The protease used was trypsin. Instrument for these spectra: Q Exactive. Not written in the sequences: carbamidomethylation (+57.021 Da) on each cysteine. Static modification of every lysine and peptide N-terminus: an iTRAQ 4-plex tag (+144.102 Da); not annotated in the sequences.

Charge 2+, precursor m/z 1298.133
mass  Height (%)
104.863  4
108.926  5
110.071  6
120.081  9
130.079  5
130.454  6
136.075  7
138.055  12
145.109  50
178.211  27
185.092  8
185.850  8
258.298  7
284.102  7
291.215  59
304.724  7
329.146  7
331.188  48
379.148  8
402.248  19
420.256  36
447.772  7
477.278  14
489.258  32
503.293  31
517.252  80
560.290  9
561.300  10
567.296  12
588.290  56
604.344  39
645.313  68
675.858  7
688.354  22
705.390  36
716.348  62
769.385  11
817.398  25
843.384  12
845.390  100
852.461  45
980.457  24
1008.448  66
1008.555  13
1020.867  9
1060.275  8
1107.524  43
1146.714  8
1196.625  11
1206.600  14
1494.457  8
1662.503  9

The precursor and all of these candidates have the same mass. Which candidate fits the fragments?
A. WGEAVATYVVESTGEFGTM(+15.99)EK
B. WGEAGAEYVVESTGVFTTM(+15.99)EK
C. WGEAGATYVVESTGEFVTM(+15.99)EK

Choose B, WGEAGAEYVVESTGVFTTM(+15.99)EK. Count the b and y ions that match: 6 for A, 13 for B and 10 for C.

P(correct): 99%
Annotation: F immonium = 120.081, Y immonium = 136.075, tag ion = 145.109, y(1)+ = 291.215, internal EAGA = 329.146, b(1)+ = 331.188, y(2)-H2O+ = 402.248, y(2)+ = 420.256, a(3)+ = 489.258, y(3)-CH4SO+ = 503.293, b(3)+ = 517.252, y(3)+ = 567.296, b(4)+ = 588.290, y(4)-CH4SO+ = 604.344, b(5)+ = 645.313, a(6)+ = 688.354, y(5)-CH4SO+ = 705.390, b(6)+ = 716.348, y(5)+ = 769.385, a(7)+ = 817.398, b(7)+ = 845.390, y(6)-CH4SO+ = 852.461, a(8)+ = 980.457, b(8)+ = 1008.448, b(9)+ = 1107.524, y(10)-CH4SO+ = 1196.625, b(10)+ = 1206.600